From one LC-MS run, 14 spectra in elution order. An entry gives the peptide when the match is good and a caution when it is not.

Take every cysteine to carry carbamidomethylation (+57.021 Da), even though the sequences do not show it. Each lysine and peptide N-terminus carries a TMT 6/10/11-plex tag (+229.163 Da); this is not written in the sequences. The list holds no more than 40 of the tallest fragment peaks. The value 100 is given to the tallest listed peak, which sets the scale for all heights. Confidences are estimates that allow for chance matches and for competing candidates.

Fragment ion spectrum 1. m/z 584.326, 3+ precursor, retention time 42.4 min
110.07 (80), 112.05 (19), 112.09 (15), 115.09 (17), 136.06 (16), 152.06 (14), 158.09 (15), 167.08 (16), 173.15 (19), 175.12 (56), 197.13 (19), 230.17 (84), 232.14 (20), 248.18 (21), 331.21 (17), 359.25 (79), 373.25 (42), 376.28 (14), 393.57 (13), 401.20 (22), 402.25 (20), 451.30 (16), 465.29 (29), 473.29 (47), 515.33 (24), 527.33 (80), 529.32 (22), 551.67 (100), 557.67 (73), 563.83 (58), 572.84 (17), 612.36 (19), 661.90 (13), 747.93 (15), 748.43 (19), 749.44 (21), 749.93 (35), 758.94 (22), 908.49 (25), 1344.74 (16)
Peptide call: KGTPSQS[Phospho]PVVGR
Est. probability: 99%
Mods: phosphorylation on S7
Chemical formula: C67[13C]8H130N19[15N]2O24P
Theoretical neutral mass: 1749.9544 Da
Bond coverage: 7 of 11
Protein match: Arf-GAP domain and FG repeat-containing protein 1 (AGFG1, P52594)
Taxon: Homo sapiens
Residues whose order the peaks leave open: K1-T3, P4-S5, P8-V9
Ion assignments:
y1 175.12
y2 232.14
y3 331.21
y5 527.33
b3^2+ 373.25
b5^2+ 465.29
b6^2+ 529.32
y1-NH3 158.09
y9-H3PO4 908.49
b7-H3PO4^2+ 563.83
b8-H3PO4^2+ 612.36
b9-H3PO4^2+ 661.90
precursor-H3PO4^3+ 551.67
immonium R-NH3 112.09
whole tag 230.17

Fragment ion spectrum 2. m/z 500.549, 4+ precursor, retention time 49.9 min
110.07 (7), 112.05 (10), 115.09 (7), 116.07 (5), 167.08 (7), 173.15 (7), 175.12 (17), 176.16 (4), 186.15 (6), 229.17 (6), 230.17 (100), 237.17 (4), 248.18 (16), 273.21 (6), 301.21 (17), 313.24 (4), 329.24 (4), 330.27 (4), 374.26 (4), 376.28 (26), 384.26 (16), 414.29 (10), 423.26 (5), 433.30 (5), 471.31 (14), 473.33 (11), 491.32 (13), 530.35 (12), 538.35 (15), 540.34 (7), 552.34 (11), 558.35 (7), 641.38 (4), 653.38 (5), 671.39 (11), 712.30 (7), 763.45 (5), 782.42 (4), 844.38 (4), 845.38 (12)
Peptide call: AIGSTSKPQES[Dehydrated]PK
Est. probability: 85%
Could also be: AIGSTSKPQE[Dehydrated]SPK, 5%
Mods: dehydration on S11
Chemical formula: C80[13C]12H154N19[15N]3O26
Theoretical neutral mass: 1998.1718 Da
Bond coverage: 8 of 12
Protein match: DNA repair protein XRCC1 (XRCC1, P18887)
Taxon: Homo sapiens
Residues whose order the peaks leave open: T5-K7, P8-Q9, E10-S11
Ion assignments (first sequence):
y1 376.28
y2 473.33
y2^2+ 237.17
y4 671.39
b1 301.21
b2 414.29
b3 471.31
b4 558.35
b7^2+ 552.34
y4-H2O 653.38
y5-NH3 782.42
b4-H2O 540.34
b5-H2O 641.38
a1 273.21
a4 530.35
whole tag 230.17

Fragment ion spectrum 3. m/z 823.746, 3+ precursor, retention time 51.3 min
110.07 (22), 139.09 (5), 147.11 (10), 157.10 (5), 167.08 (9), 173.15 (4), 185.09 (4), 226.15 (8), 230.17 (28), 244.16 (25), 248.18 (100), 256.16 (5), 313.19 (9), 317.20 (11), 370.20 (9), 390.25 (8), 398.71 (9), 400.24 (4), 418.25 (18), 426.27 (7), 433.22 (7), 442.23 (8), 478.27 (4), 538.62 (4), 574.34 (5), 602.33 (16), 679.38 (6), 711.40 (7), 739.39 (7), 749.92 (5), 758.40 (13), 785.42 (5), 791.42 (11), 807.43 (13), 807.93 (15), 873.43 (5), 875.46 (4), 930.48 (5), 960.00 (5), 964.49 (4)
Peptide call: STPSHGS[Phospho]VSSLNSTGSLSPK picked at isotope +1
Est. probability: 15%
Could also be: STPSHGSVSSLNS[Phospho]TGSLSPK picked at isotope +1, 10%; STPSHGSVSSLNST[Phospho]GSLSPK picked at isotope +1, 10%; STPSHGSVSS[Phospho]LN[Deamidated]STGSLSPK, 10%
Ion assignments (first sequence):
b1 317.20
b2 418.25
b4 602.33
b5 739.39
b5^2+ 370.20
b6^2+ 398.71
b2-H2O 400.24
b7-H3PO4^2+ 433.22
a2 390.25
a4 574.34
a5 711.40
immonium H 110.07
whole tag 230.17

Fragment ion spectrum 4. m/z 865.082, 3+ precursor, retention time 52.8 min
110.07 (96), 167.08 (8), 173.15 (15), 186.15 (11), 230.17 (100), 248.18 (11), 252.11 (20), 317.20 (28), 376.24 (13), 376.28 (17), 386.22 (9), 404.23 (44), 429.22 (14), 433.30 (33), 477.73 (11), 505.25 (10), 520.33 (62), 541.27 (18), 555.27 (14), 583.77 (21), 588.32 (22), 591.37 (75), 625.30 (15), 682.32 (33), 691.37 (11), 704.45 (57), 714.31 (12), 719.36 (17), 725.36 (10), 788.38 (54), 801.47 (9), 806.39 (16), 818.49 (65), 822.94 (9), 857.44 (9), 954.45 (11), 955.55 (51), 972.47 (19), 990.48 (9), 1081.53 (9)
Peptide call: SSPSMSPS[Phospho]HGM[Oxidation]NIHNLASGK
Est. probability: 80%
Could also be: SSPSMS[Phospho]PSHGM[Oxidation]NIHNLASGK, 20%
Protein match: Ran-binding protein 9 (RANBP9, Q96S59)
Taxon: Homo sapiens
Ion assignments (first sequence):
y1 376.28
y2 433.30
y3 520.33
y4 591.37
y5 704.45
y6 818.49
y7 955.55
b1 317.20
b2 404.23
b4 588.32
b5 719.36
b6 806.39
y6-NH3 801.47
b2-H2O 386.22
b6-H2O 788.38
b8-H3PO4 972.47
b9-H3PO4^2+ 555.27
b10-H3PO4^2+ 583.77
b12-H3PO4^2+ 714.31
a2 376.24
a5 691.37
int HN 252.11
immonium H 110.07
whole tag 230.17

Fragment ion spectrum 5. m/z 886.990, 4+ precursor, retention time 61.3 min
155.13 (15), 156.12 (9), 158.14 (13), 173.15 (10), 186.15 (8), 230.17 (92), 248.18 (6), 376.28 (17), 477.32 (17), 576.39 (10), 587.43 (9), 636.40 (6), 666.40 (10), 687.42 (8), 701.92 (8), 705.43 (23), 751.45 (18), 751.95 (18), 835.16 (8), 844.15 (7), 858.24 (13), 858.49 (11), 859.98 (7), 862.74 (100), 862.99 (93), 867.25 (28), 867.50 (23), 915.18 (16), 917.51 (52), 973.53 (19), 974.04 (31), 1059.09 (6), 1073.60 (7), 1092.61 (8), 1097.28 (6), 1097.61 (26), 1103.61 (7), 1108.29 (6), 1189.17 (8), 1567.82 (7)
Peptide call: KES[Phospho]KEEETSIDVAGKPN[Deamidated]EVTK
Est. probability: 90%
Mods: phosphorylation on S3 and deamidation on N17
Chemical formula: C137[13C]20H264N30[15N]5O53P
Theoretical neutral mass: 3543.9299 Da
Bond coverage: 9 of 20
Protein match: Monocarboxylate transporter 1 (SLC16A1, P53985)
Taxon: Homo sapiens
Residues whose order the peaks leave open: E2-D11, G14-K15, P16-N17
Ion assignments:
y1 376.28
y2 477.32
y3 576.39
y4 705.43
y6 917.51
y8^2+ 666.40
y9^2+ 701.92
y10^2+ 751.45
b1 587.43
y4-H2O 687.42
b5-H3PO4^2+ 636.40
b11-H3PO4^2+ 973.53
whole tag 230.17
y10^2+ iso1 751.95
b11-H3PO4^2+ iso1 974.04

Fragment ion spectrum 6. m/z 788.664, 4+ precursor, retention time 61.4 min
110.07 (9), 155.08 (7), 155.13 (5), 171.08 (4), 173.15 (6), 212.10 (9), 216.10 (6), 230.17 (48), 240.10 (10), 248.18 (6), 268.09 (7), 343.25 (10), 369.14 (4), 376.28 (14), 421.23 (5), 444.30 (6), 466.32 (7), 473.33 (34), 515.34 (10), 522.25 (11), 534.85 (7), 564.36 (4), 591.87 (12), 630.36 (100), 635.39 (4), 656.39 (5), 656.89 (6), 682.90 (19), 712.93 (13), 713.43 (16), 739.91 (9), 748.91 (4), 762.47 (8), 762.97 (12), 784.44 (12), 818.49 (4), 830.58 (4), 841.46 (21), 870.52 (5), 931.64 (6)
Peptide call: LTADPGGSS[Phospho]ETSSQVLENHTKPK picked at isotope +1
Est. probability: 25%
Could also be: LTADPGGSSETS[Phospho]SQVLENHTKPK picked at isotope +1, 20%; LTADPGGSSETSS[Phospho]QVLENHTKPK picked at isotope +1, 20%; LTADPGGSSET[Phospho]SSQVLENHTKPK picked at isotope +1, 15%
Protein match: DNA repair protein complementing XP-C cells (XPC, Q01831)
Taxon: Homo sapiens
Ion assignments (first sequence):
y1 376.28
y2 473.33
y3 830.58
y4 931.64
y4^2+ 466.32
y5^2+ 534.85
y6^2+ 591.87
y7^2+ 656.39
y8^2+ 712.93
y9^2+ 762.47
b1 343.25
b2 444.30
b3 515.34
b4 630.36
b6 784.44
b7 841.46
int PG 155.08
int PGG 212.10
int SQ 216.10
immonium H 110.07
whole tag 230.17
y7^2+ iso1 656.89
y8^2+ iso1 713.43
y9^2+ iso1 762.97

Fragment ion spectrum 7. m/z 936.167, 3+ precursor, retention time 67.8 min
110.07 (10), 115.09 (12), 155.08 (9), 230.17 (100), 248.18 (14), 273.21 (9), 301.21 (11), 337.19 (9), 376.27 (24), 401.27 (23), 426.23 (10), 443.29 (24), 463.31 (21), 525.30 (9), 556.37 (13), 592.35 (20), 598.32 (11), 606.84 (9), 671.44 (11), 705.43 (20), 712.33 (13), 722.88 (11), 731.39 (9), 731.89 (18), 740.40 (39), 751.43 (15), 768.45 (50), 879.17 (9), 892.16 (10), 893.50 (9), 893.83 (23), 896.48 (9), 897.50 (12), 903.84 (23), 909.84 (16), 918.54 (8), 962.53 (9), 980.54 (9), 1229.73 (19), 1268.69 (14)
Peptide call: GRLPN[Deamidated]NS[Phospho]SRPSTPTINVLESK
Est. probability: 90%
Mods: deamidation on N5 and phosphorylation on S7
Chemical formula: C111[13C]8H203N32[15N]2O41P
Theoretical neutral mass: 2805.4792 Da
Bond coverage: 8 of 20
Protein match: Histone-lysine N-methyltransferase EZH2 (EZH2, Q15910)
Taxon: Homo sapiens
Residues whose order the peaks leave open: G1-R2, L3-N5, N6-T12, P13-I15, N16-V17
Ion assignments:
y1 376.27
y2 463.31
y3 592.35
y4 705.43
y6 918.54
y9 1229.73
b2 443.29
b5 768.45
b5-NH3 751.43
b12-H3PO4^2+ 740.40
int PTIN 426.23
int PTINV 525.30
whole tag 230.17

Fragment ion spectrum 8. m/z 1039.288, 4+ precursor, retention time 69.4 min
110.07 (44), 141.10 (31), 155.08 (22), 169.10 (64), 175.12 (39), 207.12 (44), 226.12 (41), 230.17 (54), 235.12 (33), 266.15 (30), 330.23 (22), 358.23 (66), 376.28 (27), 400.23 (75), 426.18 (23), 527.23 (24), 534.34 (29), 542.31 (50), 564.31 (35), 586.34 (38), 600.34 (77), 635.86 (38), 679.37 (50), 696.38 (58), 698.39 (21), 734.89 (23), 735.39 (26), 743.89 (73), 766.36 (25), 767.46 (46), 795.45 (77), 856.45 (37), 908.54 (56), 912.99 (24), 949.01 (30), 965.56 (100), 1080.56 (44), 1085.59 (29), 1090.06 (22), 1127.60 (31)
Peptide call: GAPSPGVLGPHASEPQLAPPACTPAAPAVPGPPGPRS[Phospho]PQR picked at isotope +1
Est. probability: 90%
Mods: phosphorylation on S37
Chemical formula: C177[13C]4H288N52[15N]O55PS
Theoretical neutral mass: 4152.0931 Da
Bond coverage: 14 of 39
Protein match: Serine/threonine-protein kinase PAK 4 (PAK4, O96013)
Taxon: Homo sapiens
Residues whose order the peaks leave open: G1-A2, P3-S4, P5-G6, P10-H11, P15-Q16, A18-S37, P38-Q39
Ion assignments:
y1 175.12
y3 400.23
b2 358.23
b4 542.31
b6 696.38
b7 795.45
b8 908.54
b9 965.56
b11^2+ 600.34
b12^2+ 635.86
b13^2+ 679.37
b14^2+ 743.89
b16^2+ 856.45
b17^2+ 912.99
y11-H3PO4 1127.60
y11-H3PO4^2+ 564.31
y22-H3PO4^2+ 1080.56
b14-H2O^2+ 734.89
a2 330.23
a7 767.46
int AP-CO 141.10
int PG 155.08
int AP 169.10
int PH-CO 207.12
int PQ 226.12
int PH 235.12
int APP 266.15
int PPAC 426.18
int PPACT 527.23
immonium H 110.07
whole tag 230.17
b14-H2O^2+ iso1 735.39

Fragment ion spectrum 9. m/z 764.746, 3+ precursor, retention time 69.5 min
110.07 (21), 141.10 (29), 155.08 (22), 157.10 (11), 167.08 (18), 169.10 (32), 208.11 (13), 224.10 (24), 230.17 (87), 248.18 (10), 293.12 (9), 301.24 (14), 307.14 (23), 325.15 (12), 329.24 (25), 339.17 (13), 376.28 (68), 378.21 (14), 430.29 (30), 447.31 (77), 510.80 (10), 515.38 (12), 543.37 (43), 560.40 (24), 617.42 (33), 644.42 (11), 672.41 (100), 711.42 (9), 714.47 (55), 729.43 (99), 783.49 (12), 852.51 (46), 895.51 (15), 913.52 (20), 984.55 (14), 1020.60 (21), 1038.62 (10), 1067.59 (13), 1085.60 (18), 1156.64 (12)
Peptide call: VTLEGPSATAPASS[Phospho]PGLAK
Est. probability: 90%
Could also be: VTLEGPSATAPAS[Phospho]SPGLAK, 10%
Mods: phosphorylation on S14
Chemical formula: C92[13C]8H169N22[15N]2O34P
Theoretical neutral mass: 2291.2180 Da
Bond coverage: 14 of 18
Protein match: Coiled-coil and C2 domain-containing protein 1A (CC2D1A, Q6P1N0)
Taxon: Homo sapiens
Residues whose order the peaks leave open: P6-S7, P11-S14
Ion assignments (first sequence):
y1 376.28
y2 447.31
y3 560.40
y4 617.42
y5 714.47
b1 329.24
b2 430.29
b3 543.37
b4 672.41
b5 729.43
b7 913.52
b8 984.55
b9 1085.60
b10 1156.64
y6-H3PO4 783.49
y9-H3PO4 1038.62
b5-H2O 711.42
b7-H2O 895.51
b9-H2O 1067.59
a1 301.24
a3 515.38
a4 644.42
int AP-CO 141.10
int GP 155.08
int AP 169.10
whole tag 230.17

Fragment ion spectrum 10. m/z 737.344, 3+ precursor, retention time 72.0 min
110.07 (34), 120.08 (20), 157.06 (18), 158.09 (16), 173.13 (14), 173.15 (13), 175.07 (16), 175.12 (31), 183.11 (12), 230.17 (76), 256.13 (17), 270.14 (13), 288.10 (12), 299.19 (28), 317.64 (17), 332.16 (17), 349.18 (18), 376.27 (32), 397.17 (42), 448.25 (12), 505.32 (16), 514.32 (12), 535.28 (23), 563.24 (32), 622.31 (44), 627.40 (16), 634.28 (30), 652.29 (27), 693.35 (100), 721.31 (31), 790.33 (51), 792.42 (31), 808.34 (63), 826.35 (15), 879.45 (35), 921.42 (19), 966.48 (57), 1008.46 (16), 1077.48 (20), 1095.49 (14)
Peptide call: S[Phospho]PSASSLSSMSSVASSVSSR
Est. probability: 99%
Mods: phosphorylation on S1
Chemical formula: C82[13C]4H150N24[15N]O38PS
Theoretical neutral mass: 2209.0136 Da
Bond coverage: 12 of 19
Protein match: CAP-Gly domain-containing linker protein 1 (CLIP1, P30622)
Taxon: Homo sapiens
Residues whose order the peaks leave open: P2-A4, L7-M10
Ion assignments:
y1 175.12
y3 349.18
y4 448.25
y5 535.28
y6 622.31
y7 693.35
y8 792.42
y9 879.45
y10 966.48
b1 397.17
b4 652.29
b6 826.35
y1-NH3 158.09
y3-NH3 332.16
b3-H2O 563.24
b4-H2O 634.28
b5-H2O 721.31
b6-H2O 808.34
b7-H2O 921.42
b8-H2O 1008.46
b9-H2O 1095.49
int SS-H2O 157.06
int SS 175.07
int PSA 256.13
whole tag 230.17

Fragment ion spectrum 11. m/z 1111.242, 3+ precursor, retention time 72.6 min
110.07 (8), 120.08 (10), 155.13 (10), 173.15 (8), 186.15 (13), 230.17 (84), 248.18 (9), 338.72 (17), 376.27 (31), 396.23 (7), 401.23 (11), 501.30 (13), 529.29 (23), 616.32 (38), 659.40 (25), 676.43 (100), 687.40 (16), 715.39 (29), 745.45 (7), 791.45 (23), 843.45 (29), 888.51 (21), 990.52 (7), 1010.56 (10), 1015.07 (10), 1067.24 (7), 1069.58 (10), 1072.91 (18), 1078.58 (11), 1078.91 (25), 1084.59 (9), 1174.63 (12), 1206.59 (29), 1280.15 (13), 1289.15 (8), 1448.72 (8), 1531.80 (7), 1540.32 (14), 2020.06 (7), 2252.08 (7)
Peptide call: GGGQSVQFTDIETLKQES[Phospho]PN[Deamidated]GSRK
Est. probability: 90%
Mods: phosphorylation on S18 and deamidation on N20
Chemical formula: C131[13C]12H235N35[15N]3O50P
Theoretical neutral mass: 3330.7066 Da
Bond coverage: 13 of 23
Protein match: Kinesin-like protein KIF23 (KIF23, Q02241)
Taxon: Homo sapiens
Residues whose order the peaks leave open: G1-G3, T9-D10, I11-E12, T13-K15, Q16-S18, G21-R23
Ion assignments:
y1 376.27
y4 676.43
y4^2+ 338.72
y5 791.45
y5^2+ 396.23
y6 888.51
b3 401.23
b4 529.29
b5 616.32
b6 715.39
b7 843.45
b8 990.52
b10 1206.59
b12 1448.72
b15^2+ 1010.56
y4-NH3 659.40
a4 501.30
a6 687.40
precursor-H3PO4^3+ 1078.58
immonium F 120.08
whole tag 230.17
precursor-H3PO4^3+ iso1 1078.91

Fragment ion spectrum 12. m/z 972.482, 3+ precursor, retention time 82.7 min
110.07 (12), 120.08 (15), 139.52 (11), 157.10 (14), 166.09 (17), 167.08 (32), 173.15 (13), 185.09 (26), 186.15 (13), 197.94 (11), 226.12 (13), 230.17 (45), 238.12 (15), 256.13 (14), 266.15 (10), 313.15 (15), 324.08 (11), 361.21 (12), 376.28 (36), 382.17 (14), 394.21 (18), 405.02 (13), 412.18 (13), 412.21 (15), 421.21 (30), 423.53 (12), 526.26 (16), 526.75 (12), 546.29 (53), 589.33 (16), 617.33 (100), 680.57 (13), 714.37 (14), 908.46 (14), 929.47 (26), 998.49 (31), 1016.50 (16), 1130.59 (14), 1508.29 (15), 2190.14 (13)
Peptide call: MGQAPSQSLLPPAQDQPRSPVPS[Phospho]AF
Est. probability: 45%
Could also be: MGQAPSQSLLPPAQDQPRS[Phospho]PVPSAF, 40%; MGQAPSQSLLPPAQDQPRPS[Phospho]VPSAF, 5%
Protein match: Serine/arginine repetitive matrix protein 2 (SRRM2, Q9UQ35)
Taxon: Homo sapiens
Ion assignments (first sequence):
y1 166.09
b1 361.21
b3 546.29
b4 617.33
b5 714.37
b7 929.47
b8 1016.50
b8-H2O 998.49
a4 589.33
int APS-H2O 238.12
int APS 256.13
int PPA 266.15
int PSQ 313.15
int PPAQ 394.21
int PAQD 412.18
immonium F 120.08
whole tag 230.17

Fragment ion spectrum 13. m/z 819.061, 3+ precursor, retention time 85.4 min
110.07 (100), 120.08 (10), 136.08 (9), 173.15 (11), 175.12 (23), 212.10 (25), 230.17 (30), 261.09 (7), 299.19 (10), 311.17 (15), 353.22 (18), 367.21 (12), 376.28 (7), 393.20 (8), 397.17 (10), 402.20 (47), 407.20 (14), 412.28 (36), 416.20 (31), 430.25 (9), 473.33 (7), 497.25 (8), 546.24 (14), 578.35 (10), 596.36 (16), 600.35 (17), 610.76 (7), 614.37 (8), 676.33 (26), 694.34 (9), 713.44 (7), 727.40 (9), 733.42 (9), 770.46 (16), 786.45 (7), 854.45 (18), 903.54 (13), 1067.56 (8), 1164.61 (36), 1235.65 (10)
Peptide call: S[Phospho]LPSHMEEAPNVFQLYQR
Est. probability: 99%
Mods: phosphorylation on S1
Chemical formula: C103[13C]4H165N27[15N]O34PS
Theoretical neutral mass: 2454.1606 Da
Bond coverage: 9 of 17
Protein match: Intermembrane lipid transfer protein VPS13D (VPS13D, Q5THJ4)
Taxon: Homo sapiens
Residues whose order the peaks leave open: L2-S4, M6-E7, N11-V12, F13-Q17
Ion assignments:
y1 175.12
y6 854.45
y8 1067.56
y9 1164.61
y10 1235.65
b1 397.17
b4 694.34
b5^2+ 416.20
b7^2+ 546.24
b8^2+ 610.76
b2-H3PO4 412.28
b4-H3PO4 596.36
b4-H2O 676.33
b5-H3PO4 733.42
b5-H3PO4^2+ 367.21
b5-H2O^2+ 407.20
b7-H3PO4^2+ 497.25
int PN 212.10
int ME 261.09
int PNV 311.17
immonium H 110.07
immonium F 120.08
immonium Y 136.08
whole tag 230.17

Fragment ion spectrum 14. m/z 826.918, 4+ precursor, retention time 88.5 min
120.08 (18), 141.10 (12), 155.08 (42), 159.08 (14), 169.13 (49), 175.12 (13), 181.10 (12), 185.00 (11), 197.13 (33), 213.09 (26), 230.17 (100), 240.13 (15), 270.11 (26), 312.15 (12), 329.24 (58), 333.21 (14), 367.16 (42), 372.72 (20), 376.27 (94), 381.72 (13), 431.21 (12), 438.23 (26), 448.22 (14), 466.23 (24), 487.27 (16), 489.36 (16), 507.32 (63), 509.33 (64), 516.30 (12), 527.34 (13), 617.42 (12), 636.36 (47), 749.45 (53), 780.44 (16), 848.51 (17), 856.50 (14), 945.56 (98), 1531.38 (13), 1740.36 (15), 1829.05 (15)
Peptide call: VPTPS[Phospho]SVASAETNSQQPGPDVPVLEMK picked at isotope +1
Est. probability: 40%
Could also be: VPTPSS[Phospho]VASAETNSQQPGPDVPVLEMK picked at isotope +1, 20%; VPTPS[Phospho]SVASAETN[Deamidated]SQQPGPDVPVLEMK, 10%; VPT[Phospho]PSSVASAETNSQQPGPDVPVLEMK picked at isotope +1, 5%
Ion assignments (first sequence):
y1 376.27
y2 507.32
y3 636.36
y4 749.45
y5 848.51
y6 945.56
b1 329.24
b3 527.34
b3-H2O 509.33
b6-H3PO4 780.44
int PG 155.08
int AS 159.08
int VP-CO 169.13
int VP 197.13
int PD 213.09
int GPD 270.11
int PDV 312.15
int PGPD 367.16
int PGPDV 466.23
whole tag 230.17

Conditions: The biological material was derived from Homo sapiens. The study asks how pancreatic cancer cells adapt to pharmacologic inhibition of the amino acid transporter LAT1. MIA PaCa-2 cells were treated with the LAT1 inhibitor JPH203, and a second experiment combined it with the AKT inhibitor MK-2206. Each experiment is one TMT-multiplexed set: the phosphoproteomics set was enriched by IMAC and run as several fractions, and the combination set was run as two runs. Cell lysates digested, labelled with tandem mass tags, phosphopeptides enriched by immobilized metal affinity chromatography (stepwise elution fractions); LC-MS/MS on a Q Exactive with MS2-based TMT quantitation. Digestion enzyme: trypsin. Measured on Q Exactive.